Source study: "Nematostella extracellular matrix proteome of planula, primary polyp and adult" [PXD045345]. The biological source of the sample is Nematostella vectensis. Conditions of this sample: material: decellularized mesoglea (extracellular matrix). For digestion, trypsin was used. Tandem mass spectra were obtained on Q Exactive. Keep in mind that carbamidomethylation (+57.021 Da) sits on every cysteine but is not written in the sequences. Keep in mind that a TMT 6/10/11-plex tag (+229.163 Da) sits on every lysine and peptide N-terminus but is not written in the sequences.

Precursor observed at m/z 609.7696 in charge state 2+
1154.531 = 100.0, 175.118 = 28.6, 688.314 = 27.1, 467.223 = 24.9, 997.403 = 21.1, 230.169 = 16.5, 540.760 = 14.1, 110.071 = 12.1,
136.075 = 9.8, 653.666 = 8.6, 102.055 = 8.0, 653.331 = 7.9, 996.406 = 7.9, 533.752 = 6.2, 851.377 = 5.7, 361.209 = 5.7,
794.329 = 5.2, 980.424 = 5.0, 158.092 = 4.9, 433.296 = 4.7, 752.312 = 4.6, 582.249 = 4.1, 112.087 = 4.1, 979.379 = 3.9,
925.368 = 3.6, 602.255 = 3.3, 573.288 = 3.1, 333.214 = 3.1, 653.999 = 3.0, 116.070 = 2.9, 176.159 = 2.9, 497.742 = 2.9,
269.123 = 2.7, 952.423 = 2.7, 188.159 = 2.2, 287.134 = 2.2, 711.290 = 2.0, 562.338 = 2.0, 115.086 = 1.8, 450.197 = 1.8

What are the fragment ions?
y(1) +R 175.118; y(3) +YE 467.223; y(4) +D 582.249; y(5) +E 711.290; b(1) +M 361.209; b(4) +M[Oxidation]ED 752.312; y(1)-NH3 158.092; y(2)-NH3 287.134; y(3)-NH3 450.197; y(6)-CH4SO 794.329; b(3)-CH4SO 573.288; b(4)-CH4SO 688.314; b(5)-CH4SO 851.377; b(6)-CH4SO 980.424; a(1) 333.214; imm(E) 102.055; imm(R-NH3) 112.087; imm(Y) 136.075; intact tag 230.169

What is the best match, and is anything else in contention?
1) MM[Oxidation]EDYER [probable]

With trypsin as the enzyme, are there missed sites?
None present.